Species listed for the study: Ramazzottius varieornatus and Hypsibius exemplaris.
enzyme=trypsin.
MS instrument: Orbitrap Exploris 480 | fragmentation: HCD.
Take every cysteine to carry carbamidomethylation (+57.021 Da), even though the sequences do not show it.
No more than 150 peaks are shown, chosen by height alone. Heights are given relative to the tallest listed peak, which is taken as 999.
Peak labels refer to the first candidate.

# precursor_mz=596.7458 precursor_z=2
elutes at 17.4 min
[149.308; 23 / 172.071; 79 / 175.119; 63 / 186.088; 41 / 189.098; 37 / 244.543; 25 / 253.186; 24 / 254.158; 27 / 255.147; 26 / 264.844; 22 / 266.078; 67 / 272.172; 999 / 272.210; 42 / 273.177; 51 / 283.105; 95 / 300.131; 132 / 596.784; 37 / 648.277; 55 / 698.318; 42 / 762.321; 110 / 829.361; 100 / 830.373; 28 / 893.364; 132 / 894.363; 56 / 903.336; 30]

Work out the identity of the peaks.
272.172 is y2; 300.131 is b3; 893.364 is y7; 762.321 is y6; 829.361 is y7-CH4SO; 283.105 is b3-NH3; 172.071 is b2; 175.119 is y1; 894.363 is y7 isotope; 648.277 is y5; 273.177 is y2 isotope; 698.318 is y6-CH4SO; 186.088 is internal GQ; 255.147 is y2-NH3

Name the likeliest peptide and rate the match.
NGQMNM[Oxidation]NDPR, confident

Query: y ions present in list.
y1, y2, y5, y6 and y7.

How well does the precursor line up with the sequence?
The computed m/z is 596.7453; the error is therefore +0.8 ppm.

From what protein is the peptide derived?
Reelin domain-containing protein (RvY_09979, A0A1D1VB89, Ramazzottius varieornatus), residues 205 to 214.

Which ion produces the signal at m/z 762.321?
m/z 762.321 is due to y6, that is, the last 6 residues (NMNDPR), charge 1+.